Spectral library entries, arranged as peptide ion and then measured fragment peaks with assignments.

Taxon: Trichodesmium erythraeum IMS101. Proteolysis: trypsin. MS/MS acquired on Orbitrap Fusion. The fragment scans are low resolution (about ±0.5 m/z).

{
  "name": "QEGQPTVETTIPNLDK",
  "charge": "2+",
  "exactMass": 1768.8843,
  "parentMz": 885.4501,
  "mz_array": [186.05,212.05,230.13,240.10,241.11,258.11,262.17,280.10,297.08,298.09,314.14,315.10,325.09,397.24,409.13,424.14,425.18,426.13,427.18,440.15,443.21,568.30,569.24,586.28,587.27,593.29,606.21,611.30,629.25,699.40,724.34,800.45,901.41,1030.52,1031.49,1070.58,1325.71,1326.66,1327.60,1328.63],
  "intensity_array": [7.1,8.6,6.5,11.1,10.0,7.8,5.3,5.8,5.7,8.1,9.4,13.7,14.3,7.3,5.6,5.3,22.9,12.4,15.0,15.3,6.8,5.6,10.7,100.0,22.1,9.2,5.4,10.4,6.7,8.8,7.8,5.3,9.3,13.1,7.3,5.0,24.4,22.7,25.8,14.0],
  "annotation": ["","","a(2)","b(2)-H2O","","b(2)","y(2)","","b(3)-H2O","b(3)-NH3","","b(3)","","","","","b(4)-H2O","","","","b(4)","y(5)-H2O","y(5)-NH3","y(5)","y(5) iso1","","","","","y(6)","","y(7)","y(8)","y(9)","y(9) iso1","","","","y(12)","y(12) iso1"]
}
Chance of being right: 99%